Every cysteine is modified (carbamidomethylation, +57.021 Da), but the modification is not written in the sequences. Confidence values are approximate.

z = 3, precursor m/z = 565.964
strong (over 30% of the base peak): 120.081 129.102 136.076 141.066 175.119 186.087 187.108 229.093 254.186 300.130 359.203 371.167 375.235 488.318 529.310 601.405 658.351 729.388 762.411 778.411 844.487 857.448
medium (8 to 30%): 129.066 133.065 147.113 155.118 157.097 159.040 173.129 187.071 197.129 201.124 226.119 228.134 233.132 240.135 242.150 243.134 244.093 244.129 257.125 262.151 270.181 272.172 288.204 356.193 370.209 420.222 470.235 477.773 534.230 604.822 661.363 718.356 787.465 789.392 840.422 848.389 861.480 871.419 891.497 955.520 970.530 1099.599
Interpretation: (carb)-GQAAVQQLQAEGLSPR (fairly high, 85%); else none of these (very low, 15%)
Modifications: carbamylation on the N-terminus
Monoisotopic mass: 1694.8700 Da
Matched intensity: 37%
Cleavages seen: 12 of 15
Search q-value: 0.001
Residues whose order the peaks leave open: G1-Q2, G12-L13
Fragment matches: y1 (175.119), y4-NH3++ (228.134), b2 (229.093), int(AAV) (242.150), y2 (272.172), b3 (300.130), y7-H2O++ (356.193), y3 (359.203), int(QQL) (370.209), b4 (371.167), y8-H2O++ (420.222), b5 (470.235), y5 (529.310), y11-H2O++ (604.822), y6 (658.351), y7 (729.388), y8-NH3 (840.422), y8 (857.448), y9 (970.530)

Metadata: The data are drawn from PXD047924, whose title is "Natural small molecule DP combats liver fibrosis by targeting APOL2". Taxonomy: Homo sapiens. The sample: strain: LX-2; material: hepatic stellate cells (live-cell labeling); comparison: 10 µM DP-PT probe versus no-probe control. Digestion of the proteins employed trypsin. These are HCD spectra acquired on Q Exactive.